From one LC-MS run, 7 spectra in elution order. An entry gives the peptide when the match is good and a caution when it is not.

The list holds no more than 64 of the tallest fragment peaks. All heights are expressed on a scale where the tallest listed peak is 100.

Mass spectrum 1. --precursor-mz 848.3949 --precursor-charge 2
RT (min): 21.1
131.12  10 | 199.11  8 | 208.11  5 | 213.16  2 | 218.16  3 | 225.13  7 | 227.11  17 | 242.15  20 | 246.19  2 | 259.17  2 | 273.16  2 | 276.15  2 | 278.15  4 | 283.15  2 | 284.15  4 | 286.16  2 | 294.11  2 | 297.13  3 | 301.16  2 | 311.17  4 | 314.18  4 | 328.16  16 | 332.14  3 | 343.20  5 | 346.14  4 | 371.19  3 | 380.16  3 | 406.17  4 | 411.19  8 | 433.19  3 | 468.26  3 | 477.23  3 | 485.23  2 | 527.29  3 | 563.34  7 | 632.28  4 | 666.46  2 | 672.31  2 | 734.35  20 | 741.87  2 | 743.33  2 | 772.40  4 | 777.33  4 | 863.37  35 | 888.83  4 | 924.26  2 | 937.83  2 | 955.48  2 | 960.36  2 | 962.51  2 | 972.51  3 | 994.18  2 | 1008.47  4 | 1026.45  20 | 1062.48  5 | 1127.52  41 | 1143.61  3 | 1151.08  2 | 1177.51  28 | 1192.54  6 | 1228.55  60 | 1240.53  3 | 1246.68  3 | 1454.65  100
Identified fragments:
| m/z | ion |
|---|---|
| 278.15 | y2 |
| 734.35 | y6 |
| 1026.45 | y8 |
| 1127.52 | y9 |
| 1228.55 | y10 |
| 1454.65 | y12 |
| 242.15 | b2 |
| 332.14 | int(ETT) |
Candidate: LQPETTYEDNNLMK (confidence 65%)
Precursor neutral mass: 1694.775 Da

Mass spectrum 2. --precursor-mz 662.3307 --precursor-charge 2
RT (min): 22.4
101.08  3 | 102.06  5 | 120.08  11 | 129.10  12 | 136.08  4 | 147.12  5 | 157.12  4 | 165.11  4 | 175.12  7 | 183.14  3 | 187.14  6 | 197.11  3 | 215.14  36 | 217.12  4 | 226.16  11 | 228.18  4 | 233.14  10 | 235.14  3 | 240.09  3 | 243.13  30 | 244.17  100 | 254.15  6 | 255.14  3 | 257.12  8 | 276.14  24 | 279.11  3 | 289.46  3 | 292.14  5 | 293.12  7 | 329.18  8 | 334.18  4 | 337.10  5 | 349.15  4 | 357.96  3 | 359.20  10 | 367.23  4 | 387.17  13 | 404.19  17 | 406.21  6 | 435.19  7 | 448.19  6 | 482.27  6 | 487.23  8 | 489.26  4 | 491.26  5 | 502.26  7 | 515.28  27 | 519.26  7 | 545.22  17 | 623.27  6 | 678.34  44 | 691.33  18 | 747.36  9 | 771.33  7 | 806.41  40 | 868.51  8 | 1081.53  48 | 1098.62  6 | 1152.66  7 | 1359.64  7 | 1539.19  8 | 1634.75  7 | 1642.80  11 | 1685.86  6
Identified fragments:
| m/z | ion |
|---|---|
| 244.17 | y2 |
| 515.28 | y5 |
| 678.34 | y6 |
| 806.41 | y7 |
| 1081.53 | y9 |
| 243.13 | b2 |
| 215.14 | a2 |
| 276.14 | int(FQ) |
| 349.15 | int(QYG) |
| 404.19 | int(FQQ) |
| 120.08 | imm F |
| 136.08 | imm Y |
Candidate: LQ(deam)FQQYGVDPK (confidence 90%)
Monoisotopic mass: 1322.6507 Da; Precursor neutral mass: 1322.647 Da

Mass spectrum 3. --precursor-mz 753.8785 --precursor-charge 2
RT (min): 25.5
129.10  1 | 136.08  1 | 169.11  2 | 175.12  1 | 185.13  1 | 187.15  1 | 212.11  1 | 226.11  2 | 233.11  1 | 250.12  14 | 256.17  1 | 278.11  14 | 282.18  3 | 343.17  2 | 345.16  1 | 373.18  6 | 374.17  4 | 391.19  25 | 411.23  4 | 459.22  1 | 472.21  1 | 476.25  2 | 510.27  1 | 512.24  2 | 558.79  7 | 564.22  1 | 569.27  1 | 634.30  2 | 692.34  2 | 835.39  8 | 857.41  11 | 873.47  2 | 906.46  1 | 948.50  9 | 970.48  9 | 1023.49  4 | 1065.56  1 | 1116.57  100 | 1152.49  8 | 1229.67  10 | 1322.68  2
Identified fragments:
| m/z | ion |
|---|---|
| 692.34 | y6 |
| 835.39 | y7 |
| 948.50 | y8 |
| 510.27 | y9^2 |
| 1116.57 | y10 |
| 558.79 | y10^2 |
| 1229.67 | y11 |
| 278.11 | b2 |
| 391.19 | b3 |
| 373.18 | b3-18 |
| 374.17 | b3-17 |
| 250.12 | a2 |
| 282.18 | int(LPA) |
| 136.08 | imm Y |
Candidate: NYLPALE(me)TSEEVK (confidence 80%)
Precursor neutral mass: 1505.742 Da

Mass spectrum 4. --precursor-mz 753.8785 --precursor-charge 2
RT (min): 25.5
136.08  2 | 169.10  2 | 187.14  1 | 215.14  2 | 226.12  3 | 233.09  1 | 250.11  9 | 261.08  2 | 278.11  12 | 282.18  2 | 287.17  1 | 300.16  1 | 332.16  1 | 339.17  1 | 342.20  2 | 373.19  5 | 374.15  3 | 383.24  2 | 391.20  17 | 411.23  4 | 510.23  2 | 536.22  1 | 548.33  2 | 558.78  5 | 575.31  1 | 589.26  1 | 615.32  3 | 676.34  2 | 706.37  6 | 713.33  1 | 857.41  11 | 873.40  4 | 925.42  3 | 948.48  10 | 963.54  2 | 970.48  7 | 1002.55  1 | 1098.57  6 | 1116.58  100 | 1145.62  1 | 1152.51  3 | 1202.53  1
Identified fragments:
| m/z | ion |
|---|---|
| 706.37 | y6 |
| 948.48 | y8 |
| 1116.58 | y10 |
| 558.78 | y10^2 |
| 615.32 | y11^2 |
| 278.11 | b2 |
| 391.20 | b3 |
| 1098.57 | y10-18 |
| 373.19 | b3-18 |
| 250.11 | a2 |
| 169.10 | int(PA) |
| 282.18 | int(LPA) |
| 411.23 | int(PALE) |
Candidate: NYLPALETSE(me)EVK (confidence 20%) / NYLPALETSEE(me)VK (confidence 20%)
Same sequence; the site is what is uncertain.
Precursor neutral mass: 1505.742 Da

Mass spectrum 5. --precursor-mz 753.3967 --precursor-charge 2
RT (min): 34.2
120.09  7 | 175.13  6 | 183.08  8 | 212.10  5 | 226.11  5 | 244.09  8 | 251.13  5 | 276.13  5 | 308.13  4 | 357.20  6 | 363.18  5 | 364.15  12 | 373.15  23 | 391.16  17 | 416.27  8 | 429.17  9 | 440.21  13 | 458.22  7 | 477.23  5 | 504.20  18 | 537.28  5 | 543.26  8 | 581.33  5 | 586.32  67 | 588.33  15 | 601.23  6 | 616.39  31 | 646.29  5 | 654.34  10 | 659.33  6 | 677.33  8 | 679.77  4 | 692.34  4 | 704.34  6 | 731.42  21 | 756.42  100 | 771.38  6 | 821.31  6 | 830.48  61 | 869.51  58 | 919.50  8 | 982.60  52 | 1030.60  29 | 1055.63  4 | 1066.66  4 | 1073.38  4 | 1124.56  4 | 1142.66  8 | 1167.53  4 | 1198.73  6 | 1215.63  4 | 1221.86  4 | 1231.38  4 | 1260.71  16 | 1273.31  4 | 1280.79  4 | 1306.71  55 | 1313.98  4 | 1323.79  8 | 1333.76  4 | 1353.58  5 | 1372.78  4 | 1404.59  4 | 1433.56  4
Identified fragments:
| m/z | ion |
|---|---|
| 586.32 | y5 |
| 756.42 | y7 |
| 869.51 | y8 |
| 982.60 | y9 |
| 1260.71 | y11 |
| 244.09 | b2 |
| 391.16 | b3 |
| 373.15 | b3-18 |
| 504.20 | b4-18 |
| 212.10 | int(PN) |
Candidate: ENFMLIGLPNLDK at M+2 (confidence 99%)
Monoisotopic mass: 1502.7803 Da; Precursor neutral mass: 1504.779 Da (M+2 peak)

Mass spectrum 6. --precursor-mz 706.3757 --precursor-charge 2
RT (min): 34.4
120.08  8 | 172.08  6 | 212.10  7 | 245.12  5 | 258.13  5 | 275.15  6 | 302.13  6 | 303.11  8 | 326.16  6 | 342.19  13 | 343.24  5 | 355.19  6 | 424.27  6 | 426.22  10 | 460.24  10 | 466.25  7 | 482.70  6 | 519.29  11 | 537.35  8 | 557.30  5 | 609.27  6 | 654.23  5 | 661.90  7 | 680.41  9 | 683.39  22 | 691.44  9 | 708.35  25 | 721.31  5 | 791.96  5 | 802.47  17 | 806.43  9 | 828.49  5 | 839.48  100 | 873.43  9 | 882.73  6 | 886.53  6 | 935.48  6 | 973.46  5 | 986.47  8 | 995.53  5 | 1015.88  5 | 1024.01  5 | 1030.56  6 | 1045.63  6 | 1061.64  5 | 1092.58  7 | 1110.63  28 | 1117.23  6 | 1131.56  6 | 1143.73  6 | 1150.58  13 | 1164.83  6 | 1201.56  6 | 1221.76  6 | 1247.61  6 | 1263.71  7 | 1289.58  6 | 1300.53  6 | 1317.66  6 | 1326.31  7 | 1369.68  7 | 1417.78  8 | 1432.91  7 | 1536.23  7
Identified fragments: none made
Candidate: unassigned
Precursor neutral mass: 1410.737 Da

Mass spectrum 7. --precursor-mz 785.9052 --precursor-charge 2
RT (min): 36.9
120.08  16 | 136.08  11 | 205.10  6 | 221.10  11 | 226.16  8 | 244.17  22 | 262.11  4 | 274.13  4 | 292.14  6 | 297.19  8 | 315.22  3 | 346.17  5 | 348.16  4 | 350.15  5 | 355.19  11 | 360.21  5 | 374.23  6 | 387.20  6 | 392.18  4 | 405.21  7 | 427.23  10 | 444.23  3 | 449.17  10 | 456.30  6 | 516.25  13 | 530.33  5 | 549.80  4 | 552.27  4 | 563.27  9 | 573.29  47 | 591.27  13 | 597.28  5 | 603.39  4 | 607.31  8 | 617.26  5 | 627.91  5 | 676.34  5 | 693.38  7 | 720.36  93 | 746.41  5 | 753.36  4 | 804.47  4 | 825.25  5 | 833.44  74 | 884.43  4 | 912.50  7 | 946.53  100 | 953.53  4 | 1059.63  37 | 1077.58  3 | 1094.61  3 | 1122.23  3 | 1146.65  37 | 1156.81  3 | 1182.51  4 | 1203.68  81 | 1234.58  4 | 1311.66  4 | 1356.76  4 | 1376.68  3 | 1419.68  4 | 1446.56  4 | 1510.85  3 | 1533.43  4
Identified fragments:
| m/z | ion |
|---|---|
| 244.17 | y2 |
| 573.29 | y5 |
| 720.36 | y6 |
| 833.44 | y7 |
| 946.53 | y8 |
| 1059.63 | y9 |
| 1146.65 | y10 |
| 1203.68 | y11 |
| 350.15 | b3-18 |
| 205.10 | int(GF) |
| 120.08 | imm F |
Candidate: YGFGSLLIFGE(me)EPK (confidence 45%) / YGFGSLLIFGEE(me)PK (confidence 45%)
Same sequence; the site is what is uncertain.
Precursor neutral mass: 1569.796 Da

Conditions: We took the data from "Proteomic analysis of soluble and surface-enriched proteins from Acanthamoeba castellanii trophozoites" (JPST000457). Sample conditions: organism: Acanthamoeba castellanii; material: trophozoite cells; method: SDS-PAGE gel bands, nanoESI LC-MS/MS. Proteins were cut into peptides with trypsin.